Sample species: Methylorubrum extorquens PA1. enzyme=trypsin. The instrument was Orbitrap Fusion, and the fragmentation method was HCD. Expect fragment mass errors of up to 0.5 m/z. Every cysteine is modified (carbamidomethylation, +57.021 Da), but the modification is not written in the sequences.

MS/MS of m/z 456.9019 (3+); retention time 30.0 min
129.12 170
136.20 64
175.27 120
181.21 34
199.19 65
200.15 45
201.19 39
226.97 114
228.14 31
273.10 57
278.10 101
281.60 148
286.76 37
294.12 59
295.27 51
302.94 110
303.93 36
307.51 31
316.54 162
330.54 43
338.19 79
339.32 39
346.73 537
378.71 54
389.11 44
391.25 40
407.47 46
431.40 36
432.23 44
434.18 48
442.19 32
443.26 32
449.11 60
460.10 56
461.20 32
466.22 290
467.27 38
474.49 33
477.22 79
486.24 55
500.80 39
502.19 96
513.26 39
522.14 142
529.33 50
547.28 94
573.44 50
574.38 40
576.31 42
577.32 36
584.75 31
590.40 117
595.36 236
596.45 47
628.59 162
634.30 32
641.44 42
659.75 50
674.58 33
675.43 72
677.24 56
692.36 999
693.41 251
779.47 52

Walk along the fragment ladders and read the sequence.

Precursor at m/z 456.9019 and 3+, hence neutral mass 1367.684 Da.

The y series goes from the C-terminus, and its starting value is water plus a proton (19.018):
y1 175.27: +156.25 = R
y2 338.19: +162.92 = Y
y3 466.22: +128.03 = K/Q
y4 595.36: +129.14 = E
y5 692.36: +97.00 = P
y6 779.47: +87.11 = S
From the final y ion to the full peptide (MH+): 589.22 = a gap, not read here

Reading the b ions from the N-terminus, with a proton (1.007) as the start:
b ion 477.22: +476.21 = a gap, not read here
b ion 590.40: +113.18 = L/I

Together the steps give {476.21}LSPE(K/Q)YR, with each open stretch written as its mass. Mass does not tell L from I, so L stands for either.

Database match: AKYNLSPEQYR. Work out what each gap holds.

Gap 476.21 -> AKYN (476.238)
Whole peptide: calculated 1367.683 Da, measured 1367.684.

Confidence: very high, 99%
Fragment assignments: y1 175.27, y2 338.19, y3 466.22, y4 595.36, y5 692.36, y5 2+ 346.73, y6 779.47, b4 477.22, b5 590.40, y3 13C 467.27, y4 13C 596.45, y5 13C 693.41